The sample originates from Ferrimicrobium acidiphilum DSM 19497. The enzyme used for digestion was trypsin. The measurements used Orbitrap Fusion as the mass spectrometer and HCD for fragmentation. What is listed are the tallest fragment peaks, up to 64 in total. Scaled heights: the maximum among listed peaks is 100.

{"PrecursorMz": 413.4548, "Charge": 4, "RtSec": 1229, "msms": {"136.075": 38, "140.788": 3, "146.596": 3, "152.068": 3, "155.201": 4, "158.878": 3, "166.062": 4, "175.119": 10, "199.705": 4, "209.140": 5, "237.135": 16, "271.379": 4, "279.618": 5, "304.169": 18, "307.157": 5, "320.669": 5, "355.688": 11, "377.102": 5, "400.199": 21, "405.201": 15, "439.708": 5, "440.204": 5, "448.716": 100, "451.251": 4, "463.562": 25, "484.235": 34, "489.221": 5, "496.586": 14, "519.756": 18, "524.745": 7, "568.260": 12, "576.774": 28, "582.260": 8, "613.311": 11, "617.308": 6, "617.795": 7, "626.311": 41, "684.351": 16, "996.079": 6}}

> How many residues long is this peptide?
14 residues.

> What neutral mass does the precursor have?
1649.790 Da, obtained as 4 × (m/z − 1.00728).

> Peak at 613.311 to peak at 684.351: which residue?
Observed difference: 71.040. Matching residue: alanine (A). Residue mass: 71.037.

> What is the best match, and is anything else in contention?
1. YVHVNAASSDRFER 0.99

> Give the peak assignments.
m/z 448.716: y7 2+
m/z 626.311: y11 2+
m/z 136.075: Imm-Y
m/z 484.235: y8 2+
m/z 576.774: y10 2+
m/z 463.562: y12 3+
m/z 400.199: b3
m/z 304.169: y4 2+
m/z 519.756: y9 2+
m/z 684.351: b6
m/z 237.135: internal VH
m/z 405.201: y6 2+
m/z 496.586: y13 3+
m/z 568.260: y10-NH3 2+
m/z 613.311: b5
m/z 175.119: y1
m/z 617.795: y11-NH3 2+
m/z 617.308: y11-H2O 2+
m/z 209.140: internal VH-CO
m/z 307.157: b5 2+
m/z 440.204: y7-NH3 2+
m/z 439.708: y7-H2O 2+

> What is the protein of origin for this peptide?
Chaperone protein DnaJ (dnaJ2, A0A0D8FSR9), residues 247 to 260.

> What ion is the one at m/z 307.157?
The annotation at m/z 307.157 is b5 2+, which stands for the first 5 residues (YVHVN), charge 2+.

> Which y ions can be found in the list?
y1, y4, y6, y7, y8, y9, y10, y11, y12 and y13.

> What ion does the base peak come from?
m/z 448.716 is due to y7 2+, that is, the last 7 residues (SSDRFER), charge 2+.